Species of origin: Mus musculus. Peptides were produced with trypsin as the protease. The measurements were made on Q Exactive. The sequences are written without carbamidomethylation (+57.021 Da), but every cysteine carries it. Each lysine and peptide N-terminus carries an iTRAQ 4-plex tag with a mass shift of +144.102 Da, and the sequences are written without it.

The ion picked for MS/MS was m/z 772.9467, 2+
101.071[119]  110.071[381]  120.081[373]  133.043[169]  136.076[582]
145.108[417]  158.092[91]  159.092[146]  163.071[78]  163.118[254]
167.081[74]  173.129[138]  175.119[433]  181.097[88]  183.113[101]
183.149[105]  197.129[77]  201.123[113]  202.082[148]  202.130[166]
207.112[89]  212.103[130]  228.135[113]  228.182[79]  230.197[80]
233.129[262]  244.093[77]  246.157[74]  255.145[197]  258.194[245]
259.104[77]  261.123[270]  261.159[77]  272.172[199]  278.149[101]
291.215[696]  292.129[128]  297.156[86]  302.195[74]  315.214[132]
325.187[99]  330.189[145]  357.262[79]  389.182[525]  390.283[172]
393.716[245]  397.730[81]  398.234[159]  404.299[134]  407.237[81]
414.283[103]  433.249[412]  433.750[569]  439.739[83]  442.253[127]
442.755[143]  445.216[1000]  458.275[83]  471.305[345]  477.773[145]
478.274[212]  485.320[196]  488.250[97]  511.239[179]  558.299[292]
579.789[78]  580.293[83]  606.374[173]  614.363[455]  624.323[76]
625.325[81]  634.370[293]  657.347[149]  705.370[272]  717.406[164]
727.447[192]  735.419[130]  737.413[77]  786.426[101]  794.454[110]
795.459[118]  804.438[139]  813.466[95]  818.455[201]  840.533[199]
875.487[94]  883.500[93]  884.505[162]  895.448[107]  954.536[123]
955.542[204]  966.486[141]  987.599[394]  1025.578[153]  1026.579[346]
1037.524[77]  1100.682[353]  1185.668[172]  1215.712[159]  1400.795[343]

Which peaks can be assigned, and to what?
mz,ion
175.119,y1
272.172,y2
614.363,y5
727.447,y6
840.533,y7
987.599,y8
1100.682,y9
1215.712,y10
202.130,b1
330.189,b2
445.216,b3
558.299,b4
705.370,b5
818.455,b6
158.092,y1-NH3
255.145,y2-NH3
302.195,a2
101.071,imm Q
120.081,imm F
145.108,whole tag

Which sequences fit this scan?
GQDIFIIQTIPR
Confidence: 0.99
Not ruled out: none

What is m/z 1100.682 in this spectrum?
You are looking at y9 at m/z 1100.682, which corresponds to the last 9 residues (IFIIQTIPR), charge 1+.

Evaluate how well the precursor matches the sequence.
The calculated m/z comes out at 772.9495, for an error of -3.6 ppm.

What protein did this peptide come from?
Phosphoribosyl pyrophosphate synthase-associated protein 1 (Prpsap1, Q9D0M1), residues 57 to 68.

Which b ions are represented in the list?
b1, b2, b3, b4, b5 and b6.